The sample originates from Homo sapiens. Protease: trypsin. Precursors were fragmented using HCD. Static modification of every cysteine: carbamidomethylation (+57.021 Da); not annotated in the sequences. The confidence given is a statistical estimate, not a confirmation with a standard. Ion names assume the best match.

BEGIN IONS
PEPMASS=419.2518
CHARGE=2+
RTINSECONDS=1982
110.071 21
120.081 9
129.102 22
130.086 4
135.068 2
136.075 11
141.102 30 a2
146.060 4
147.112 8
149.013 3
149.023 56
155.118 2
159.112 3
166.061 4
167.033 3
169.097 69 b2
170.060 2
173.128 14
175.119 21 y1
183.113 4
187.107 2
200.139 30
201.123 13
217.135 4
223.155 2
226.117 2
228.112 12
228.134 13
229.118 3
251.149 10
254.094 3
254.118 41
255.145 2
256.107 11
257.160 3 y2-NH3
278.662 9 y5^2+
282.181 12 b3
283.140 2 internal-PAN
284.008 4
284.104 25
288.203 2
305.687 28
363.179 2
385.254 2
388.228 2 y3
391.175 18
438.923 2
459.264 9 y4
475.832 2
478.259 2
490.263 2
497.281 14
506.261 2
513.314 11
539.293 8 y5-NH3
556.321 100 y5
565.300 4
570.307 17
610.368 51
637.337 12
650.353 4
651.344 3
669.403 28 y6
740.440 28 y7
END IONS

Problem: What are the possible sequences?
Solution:
1. PALPANVR [99%]

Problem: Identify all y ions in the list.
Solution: y1, y3, y4, y5, y6 and y7.